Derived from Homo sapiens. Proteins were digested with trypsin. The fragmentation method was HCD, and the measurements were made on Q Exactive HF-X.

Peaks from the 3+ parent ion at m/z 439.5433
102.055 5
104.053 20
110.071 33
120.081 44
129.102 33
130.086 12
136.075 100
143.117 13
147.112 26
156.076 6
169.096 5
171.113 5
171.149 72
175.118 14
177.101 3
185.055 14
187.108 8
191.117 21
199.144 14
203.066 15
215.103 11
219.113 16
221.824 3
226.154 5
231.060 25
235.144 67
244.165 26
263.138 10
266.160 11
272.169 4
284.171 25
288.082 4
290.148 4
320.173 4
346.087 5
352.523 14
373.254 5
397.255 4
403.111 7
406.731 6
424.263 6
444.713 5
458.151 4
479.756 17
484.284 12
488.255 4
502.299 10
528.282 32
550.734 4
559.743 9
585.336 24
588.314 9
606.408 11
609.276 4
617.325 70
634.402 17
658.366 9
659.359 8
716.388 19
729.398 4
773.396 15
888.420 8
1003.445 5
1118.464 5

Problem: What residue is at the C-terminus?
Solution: Lysine (K)

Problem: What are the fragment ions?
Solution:
mz,ion
147.112,y1
284.171,y2
397.255,y3
484.284,y4
585.336,y5
773.396,y7
888.420,y8
444.713,y8^2
1003.445,y9
1118.464,y10
559.743,y10^2
609.276,y11^2
199.144,b2
129.102,y1-H2O
130.086,y1-NH3
266.160,y2-H2O
550.734,y10-H2O^2
171.149,a2
288.082,internal-DDG
346.087,internal-DDD
403.111,internal-DDDG
104.053,imm. M
110.071,imm. H

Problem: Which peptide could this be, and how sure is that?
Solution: VVDDDGMTSLHK (prob. 99%)
Apparently also in the isolation window: YVDEVVR/2 at m/z 440.23, with y1 175.118, b2 263.138, y3 373.254, y4 502.299, y5 617.325, y6 716.388